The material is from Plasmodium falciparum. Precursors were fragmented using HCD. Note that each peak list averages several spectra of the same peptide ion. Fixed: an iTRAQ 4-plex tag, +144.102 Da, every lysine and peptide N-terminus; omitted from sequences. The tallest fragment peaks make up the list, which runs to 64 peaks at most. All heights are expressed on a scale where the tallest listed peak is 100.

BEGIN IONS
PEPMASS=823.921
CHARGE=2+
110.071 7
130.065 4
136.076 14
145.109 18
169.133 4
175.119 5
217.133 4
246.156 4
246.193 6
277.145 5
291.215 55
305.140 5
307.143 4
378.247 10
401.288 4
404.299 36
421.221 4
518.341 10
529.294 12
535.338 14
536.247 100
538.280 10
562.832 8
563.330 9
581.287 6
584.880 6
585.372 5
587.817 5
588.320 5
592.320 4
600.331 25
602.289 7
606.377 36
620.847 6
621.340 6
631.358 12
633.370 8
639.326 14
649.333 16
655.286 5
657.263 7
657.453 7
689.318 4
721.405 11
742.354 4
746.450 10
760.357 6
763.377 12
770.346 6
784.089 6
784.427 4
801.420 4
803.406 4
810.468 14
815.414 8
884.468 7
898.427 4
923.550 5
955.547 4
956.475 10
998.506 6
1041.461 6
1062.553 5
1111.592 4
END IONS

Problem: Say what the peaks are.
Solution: 136.076 [Imm-Y]; 145.109 [whole tag]; 291.215 [y1]; 404.299 [y2]; 421.221 [b2]; 535.338 [y3]; 536.247 [b3]; 606.377 [y4]; 621.340 [a4]; 649.333 [b4]; 721.405 [y5]; 763.377 [b5]; 815.414 [precursor-NH3++]; 884.468 [y6]; 998.506 [y7]; 1041.461 [b7]; 1111.592 [y8]

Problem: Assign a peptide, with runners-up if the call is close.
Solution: FEDINYDAMLK, 0.99